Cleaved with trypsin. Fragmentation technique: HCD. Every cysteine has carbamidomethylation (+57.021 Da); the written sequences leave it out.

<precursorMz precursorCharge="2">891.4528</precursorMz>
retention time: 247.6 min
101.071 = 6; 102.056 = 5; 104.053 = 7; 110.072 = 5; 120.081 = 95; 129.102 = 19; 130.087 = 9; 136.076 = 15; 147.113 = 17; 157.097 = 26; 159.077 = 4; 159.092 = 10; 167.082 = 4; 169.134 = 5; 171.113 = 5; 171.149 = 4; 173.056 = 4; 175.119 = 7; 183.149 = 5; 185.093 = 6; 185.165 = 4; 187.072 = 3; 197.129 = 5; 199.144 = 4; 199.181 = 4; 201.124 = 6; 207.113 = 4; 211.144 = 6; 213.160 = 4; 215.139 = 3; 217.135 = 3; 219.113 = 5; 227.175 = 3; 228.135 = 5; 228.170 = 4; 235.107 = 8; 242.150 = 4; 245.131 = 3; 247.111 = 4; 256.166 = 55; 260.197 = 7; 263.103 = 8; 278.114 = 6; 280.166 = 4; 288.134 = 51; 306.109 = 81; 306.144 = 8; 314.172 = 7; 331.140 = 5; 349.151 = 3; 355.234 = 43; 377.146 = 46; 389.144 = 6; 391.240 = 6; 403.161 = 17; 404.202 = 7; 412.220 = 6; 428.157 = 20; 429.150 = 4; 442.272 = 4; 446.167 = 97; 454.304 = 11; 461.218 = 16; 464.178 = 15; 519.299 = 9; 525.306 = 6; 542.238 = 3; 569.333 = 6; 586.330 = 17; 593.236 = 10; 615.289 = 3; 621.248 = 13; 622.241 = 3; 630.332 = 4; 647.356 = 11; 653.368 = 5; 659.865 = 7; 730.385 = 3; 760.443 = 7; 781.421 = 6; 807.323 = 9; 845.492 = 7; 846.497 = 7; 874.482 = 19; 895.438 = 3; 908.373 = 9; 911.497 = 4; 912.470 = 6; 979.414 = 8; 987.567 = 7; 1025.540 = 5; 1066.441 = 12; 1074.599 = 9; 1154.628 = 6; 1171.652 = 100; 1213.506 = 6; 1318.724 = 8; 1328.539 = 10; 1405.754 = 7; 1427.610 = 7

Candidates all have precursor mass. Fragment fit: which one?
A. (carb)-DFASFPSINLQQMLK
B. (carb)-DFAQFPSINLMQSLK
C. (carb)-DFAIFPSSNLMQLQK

Answer: A
Matched b and y ions per candidate: 17 for A, 5 for B and 7 for C.

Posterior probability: 99%
Fragment annotation:
y_1 147.113
y_2 260.197
y_3 391.240
y_4 519.299
y_5 647.356
y_6 760.443
y_7 874.482
y_8 987.567
y_9 1074.599
y_10 1171.652
y_10²⁺ 586.330
y_11 1318.724
y_11²⁺ 659.865
y_12 1405.754
b_2 306.109
b_3 377.146
b_4 464.178
y_1-H2O 129.102
y_1-NH3 130.087
y_5-NH3 630.332
y_10-NH3 1154.628
y_13-NH3²⁺ 730.385
b_4-H2O 446.167
b_5-H2O 593.236
a_2 278.114
a_3 349.151
internal-PS-CO 157.097
internal-AS 159.077
internal-PS-H2O 167.082
internal-PS 185.093
internal-SI 201.124
internal-SF-CO 207.113
internal-FP-CO 217.135
internal-FA 219.113
internal-IN 228.135
internal-SF 235.107
internal-LQ 242.150
internal-FP 245.131
internal-FAS-H2O 288.134
internal-FAS 306.144
internal-PSIN 412.220
internal-PSINL 525.306
internal-PSINLQ 653.368
imm. Q 101.071
imm. M 104.053
imm. F 120.081